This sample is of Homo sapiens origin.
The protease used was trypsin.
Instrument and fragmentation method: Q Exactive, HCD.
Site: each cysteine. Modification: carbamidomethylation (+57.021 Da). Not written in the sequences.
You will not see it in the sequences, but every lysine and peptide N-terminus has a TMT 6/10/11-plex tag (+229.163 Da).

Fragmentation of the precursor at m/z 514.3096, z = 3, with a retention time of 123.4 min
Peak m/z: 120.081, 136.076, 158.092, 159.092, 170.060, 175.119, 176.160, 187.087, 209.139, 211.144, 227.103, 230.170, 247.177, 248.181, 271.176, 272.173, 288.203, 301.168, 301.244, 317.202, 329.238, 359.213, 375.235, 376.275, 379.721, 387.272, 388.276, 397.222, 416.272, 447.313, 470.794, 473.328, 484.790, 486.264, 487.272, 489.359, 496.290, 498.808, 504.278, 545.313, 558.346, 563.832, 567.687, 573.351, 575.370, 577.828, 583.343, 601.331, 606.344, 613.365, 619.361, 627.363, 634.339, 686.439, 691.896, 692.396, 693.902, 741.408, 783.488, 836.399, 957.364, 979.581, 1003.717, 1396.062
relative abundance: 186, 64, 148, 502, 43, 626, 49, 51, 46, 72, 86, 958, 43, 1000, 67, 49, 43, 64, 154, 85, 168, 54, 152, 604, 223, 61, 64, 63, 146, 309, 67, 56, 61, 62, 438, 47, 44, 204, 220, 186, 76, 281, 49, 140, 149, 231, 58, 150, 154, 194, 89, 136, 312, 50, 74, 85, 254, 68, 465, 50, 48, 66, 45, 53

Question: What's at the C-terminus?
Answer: Arginine, symbol R.

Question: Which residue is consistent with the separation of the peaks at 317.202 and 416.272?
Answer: It works out to 99.070, which fits valine (V) (residue mass 99.068).

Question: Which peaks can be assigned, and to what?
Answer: 230.170 -> tag ion, 175.119 -> y1, 159.092 -> imm(W), 783.488 -> y6, 577.828 -> b8++, 379.721 -> b5++, 498.808 -> y8++, 545.313 -> b3, 158.092 -> y1-NH3, 416.272 -> b2, 573.351 -> y4, 627.363 -> b9++, 317.202 -> b1, 741.408 -> b5-NH3, 271.176 -> y2-NH3, 979.581 -> y8-NH3, 388.276 -> a2, 397.222 -> internal-PLW, 387.272 -> y3, 484.790 -> b7++, 686.439 -> y5, 496.290 -> internal-PLWV, 288.203 -> y2

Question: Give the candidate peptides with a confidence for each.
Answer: SVEGRPLWVLR (99%)

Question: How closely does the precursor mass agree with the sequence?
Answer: That is an error of -1.2 ppm, since the calculated m/z is 514.3102.

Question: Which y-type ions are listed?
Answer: y1, y2, y3, y4, y5, y6 and y8.

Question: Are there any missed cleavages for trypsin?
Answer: None present.

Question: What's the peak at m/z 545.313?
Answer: The peak at m/z 545.313 is the ion b3, which here means the first 3 residues (SVE), charge 1+.